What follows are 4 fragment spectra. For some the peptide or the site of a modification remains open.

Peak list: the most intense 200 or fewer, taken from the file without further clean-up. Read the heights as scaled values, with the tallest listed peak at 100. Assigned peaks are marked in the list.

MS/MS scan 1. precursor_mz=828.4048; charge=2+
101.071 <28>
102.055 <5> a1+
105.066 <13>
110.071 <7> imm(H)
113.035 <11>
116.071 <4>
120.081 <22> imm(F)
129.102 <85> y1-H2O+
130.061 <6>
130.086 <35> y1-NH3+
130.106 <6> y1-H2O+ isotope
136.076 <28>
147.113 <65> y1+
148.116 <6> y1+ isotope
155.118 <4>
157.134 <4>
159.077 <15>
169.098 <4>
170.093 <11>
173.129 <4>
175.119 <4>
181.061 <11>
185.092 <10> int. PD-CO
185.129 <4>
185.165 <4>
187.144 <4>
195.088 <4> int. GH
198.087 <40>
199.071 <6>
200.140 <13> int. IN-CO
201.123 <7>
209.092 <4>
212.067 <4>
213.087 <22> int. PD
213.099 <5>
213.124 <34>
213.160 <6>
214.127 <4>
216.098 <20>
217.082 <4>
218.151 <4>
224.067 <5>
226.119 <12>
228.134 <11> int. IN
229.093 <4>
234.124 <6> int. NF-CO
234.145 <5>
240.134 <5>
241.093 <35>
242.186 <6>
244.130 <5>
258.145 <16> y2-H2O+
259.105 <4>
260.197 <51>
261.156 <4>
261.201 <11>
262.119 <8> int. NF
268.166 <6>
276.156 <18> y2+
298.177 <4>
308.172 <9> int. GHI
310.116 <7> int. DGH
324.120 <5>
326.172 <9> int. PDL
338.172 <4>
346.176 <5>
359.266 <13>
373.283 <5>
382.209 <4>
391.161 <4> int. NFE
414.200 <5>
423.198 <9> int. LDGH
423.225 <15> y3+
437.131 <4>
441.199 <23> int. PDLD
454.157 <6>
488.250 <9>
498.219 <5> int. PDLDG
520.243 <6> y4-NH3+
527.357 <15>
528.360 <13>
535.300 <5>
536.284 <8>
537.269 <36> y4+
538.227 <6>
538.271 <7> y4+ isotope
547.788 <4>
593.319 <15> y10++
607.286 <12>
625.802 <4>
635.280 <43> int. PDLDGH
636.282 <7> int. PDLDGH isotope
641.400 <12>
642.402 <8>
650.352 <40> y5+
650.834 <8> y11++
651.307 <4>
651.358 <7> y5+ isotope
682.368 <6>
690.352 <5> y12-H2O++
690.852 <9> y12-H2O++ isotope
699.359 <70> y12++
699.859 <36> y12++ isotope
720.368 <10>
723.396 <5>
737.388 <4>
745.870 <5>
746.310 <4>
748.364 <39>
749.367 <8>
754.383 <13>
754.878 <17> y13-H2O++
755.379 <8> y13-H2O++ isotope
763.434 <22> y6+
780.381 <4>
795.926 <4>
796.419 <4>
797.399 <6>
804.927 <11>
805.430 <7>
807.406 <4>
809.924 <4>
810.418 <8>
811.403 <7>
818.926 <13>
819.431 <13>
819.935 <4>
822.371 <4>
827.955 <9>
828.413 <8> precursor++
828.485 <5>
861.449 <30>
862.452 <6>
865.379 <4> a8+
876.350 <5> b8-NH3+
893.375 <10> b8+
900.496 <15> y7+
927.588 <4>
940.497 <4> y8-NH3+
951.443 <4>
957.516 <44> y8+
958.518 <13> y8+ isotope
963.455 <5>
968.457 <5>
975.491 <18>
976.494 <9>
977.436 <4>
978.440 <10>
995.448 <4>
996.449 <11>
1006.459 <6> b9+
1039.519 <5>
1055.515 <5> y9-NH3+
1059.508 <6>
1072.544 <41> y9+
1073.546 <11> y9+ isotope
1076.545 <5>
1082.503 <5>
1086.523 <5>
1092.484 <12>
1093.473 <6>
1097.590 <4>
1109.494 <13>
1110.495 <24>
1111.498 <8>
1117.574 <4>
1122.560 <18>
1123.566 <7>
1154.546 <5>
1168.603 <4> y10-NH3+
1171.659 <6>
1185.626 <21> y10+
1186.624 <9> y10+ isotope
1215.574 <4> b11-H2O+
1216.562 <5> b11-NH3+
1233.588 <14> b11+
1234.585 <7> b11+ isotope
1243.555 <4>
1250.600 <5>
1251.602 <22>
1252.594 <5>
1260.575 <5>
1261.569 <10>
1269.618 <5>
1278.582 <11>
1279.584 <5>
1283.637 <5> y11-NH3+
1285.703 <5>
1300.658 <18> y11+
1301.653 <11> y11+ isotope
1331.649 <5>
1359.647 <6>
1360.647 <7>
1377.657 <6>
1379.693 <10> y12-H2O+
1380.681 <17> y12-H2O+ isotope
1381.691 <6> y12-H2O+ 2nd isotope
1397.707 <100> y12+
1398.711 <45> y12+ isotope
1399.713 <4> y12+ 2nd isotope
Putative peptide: [Acetyl]-SQ[Deamidated]PDLDGHIINFEK
Assignment confidence: 0.90
Could also be: -
Cleavages seen: 12 of 13

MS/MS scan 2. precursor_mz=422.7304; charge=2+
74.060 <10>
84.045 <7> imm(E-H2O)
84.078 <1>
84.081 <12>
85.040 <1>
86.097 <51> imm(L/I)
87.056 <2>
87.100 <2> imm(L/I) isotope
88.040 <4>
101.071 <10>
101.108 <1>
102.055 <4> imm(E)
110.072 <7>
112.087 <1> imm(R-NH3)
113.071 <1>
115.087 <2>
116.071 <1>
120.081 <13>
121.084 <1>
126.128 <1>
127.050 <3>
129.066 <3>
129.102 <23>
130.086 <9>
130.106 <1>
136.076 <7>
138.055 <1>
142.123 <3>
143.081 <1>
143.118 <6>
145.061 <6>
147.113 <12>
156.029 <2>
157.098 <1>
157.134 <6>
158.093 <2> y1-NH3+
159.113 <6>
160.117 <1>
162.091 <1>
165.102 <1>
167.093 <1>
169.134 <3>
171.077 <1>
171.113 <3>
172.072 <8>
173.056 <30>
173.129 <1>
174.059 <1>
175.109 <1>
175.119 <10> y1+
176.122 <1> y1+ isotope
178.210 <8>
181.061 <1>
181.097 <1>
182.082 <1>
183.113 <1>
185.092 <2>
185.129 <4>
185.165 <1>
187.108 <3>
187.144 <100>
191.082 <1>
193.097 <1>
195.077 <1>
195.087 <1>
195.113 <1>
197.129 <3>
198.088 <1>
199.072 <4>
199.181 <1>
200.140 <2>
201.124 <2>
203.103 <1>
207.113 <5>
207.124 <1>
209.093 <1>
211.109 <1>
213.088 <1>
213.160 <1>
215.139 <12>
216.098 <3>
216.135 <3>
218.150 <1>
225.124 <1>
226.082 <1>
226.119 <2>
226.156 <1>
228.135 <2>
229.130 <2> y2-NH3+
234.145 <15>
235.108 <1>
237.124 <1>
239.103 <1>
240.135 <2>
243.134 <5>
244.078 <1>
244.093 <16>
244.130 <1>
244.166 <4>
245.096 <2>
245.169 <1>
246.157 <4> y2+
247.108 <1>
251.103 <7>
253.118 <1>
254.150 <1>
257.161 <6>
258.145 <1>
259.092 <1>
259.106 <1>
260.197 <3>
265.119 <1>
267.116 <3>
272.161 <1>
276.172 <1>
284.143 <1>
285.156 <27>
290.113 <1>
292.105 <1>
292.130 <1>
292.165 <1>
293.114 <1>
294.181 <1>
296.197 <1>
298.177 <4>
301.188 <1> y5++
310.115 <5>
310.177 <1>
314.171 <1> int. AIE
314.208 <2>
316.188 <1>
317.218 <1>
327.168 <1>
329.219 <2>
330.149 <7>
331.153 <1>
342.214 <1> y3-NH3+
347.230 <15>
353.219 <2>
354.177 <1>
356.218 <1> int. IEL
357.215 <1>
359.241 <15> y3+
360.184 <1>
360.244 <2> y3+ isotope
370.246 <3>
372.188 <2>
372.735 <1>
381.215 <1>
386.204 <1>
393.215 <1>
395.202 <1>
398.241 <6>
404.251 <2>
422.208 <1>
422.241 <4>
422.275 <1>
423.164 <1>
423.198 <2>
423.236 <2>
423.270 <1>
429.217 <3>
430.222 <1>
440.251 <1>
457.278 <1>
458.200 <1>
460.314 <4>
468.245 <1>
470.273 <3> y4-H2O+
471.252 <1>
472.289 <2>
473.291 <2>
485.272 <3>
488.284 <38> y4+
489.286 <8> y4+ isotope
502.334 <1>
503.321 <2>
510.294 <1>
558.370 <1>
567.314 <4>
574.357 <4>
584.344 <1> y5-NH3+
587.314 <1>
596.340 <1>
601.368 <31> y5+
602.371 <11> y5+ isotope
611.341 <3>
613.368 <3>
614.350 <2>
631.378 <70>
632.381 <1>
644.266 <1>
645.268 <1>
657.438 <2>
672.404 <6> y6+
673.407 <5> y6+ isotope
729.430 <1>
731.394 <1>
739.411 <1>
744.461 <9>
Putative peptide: [Acetyl]-EAIELAR via the M+1 peak
Assignment confidence: 0.90
Could also be: -
Cleavages seen: 6 of 6

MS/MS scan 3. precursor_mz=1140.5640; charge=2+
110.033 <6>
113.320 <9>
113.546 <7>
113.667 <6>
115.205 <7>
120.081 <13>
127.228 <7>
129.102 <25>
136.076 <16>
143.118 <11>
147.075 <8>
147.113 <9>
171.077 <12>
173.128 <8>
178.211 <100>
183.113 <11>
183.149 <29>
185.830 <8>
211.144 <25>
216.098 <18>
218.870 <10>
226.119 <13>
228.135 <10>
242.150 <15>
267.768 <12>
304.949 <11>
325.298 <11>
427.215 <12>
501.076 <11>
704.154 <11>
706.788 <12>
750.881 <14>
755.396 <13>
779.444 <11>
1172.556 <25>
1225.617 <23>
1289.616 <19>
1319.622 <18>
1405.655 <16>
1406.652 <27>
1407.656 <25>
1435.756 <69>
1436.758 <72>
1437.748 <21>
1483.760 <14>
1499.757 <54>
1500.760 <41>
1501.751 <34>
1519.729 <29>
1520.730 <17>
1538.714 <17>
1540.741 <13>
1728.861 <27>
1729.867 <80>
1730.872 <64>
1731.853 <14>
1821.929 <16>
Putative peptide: not identified

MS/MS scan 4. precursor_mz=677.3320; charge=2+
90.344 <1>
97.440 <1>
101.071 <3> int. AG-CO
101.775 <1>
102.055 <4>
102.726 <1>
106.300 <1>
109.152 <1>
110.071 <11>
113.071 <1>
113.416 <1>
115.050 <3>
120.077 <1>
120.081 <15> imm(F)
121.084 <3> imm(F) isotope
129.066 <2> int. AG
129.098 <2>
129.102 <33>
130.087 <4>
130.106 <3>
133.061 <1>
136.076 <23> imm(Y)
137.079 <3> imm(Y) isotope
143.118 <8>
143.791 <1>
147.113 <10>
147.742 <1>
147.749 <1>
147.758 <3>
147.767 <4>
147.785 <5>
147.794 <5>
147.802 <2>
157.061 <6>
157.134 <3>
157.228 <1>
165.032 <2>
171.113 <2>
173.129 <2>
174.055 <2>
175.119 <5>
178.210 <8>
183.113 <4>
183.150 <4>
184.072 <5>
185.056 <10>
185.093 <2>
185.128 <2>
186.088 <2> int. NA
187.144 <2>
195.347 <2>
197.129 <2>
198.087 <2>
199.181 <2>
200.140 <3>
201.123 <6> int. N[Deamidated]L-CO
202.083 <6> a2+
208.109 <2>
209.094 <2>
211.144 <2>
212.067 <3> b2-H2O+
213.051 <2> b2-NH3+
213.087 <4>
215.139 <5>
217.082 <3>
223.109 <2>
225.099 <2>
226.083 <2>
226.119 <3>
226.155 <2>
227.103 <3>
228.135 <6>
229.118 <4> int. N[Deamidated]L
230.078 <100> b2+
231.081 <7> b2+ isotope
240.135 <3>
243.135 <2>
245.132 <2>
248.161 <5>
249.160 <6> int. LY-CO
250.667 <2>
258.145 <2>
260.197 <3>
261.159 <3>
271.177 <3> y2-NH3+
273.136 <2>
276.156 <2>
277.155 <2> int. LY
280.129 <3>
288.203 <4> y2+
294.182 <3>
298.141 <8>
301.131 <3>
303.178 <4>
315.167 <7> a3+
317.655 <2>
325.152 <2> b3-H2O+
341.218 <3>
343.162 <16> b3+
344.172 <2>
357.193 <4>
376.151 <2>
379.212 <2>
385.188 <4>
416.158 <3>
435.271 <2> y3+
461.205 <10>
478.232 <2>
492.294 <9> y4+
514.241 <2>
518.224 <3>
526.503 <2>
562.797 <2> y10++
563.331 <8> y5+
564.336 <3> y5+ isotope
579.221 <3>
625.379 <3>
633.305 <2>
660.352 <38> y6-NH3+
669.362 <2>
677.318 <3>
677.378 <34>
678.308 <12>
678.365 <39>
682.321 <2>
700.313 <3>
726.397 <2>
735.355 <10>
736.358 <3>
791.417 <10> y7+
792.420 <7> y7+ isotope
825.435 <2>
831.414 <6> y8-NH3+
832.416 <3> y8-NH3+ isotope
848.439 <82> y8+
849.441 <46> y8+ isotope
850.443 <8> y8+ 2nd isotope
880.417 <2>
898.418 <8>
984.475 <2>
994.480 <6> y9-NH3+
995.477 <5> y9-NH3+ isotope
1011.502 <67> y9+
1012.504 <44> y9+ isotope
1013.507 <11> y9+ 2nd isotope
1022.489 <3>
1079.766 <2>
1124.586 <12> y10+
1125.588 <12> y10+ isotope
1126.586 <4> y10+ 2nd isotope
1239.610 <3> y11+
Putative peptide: NN[Deamidated]LYGNNAGFRL
Assignment confidence: 0.85
Could also be: N[Deamidated]NLYGNNAGFRL 0.15
Too few site-determining ions to place the modification firmly.
Cleavages seen: 9 of 11

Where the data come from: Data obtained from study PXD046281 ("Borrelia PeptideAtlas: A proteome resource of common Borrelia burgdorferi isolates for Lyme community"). Origin (species): Borreliella burgdorferi.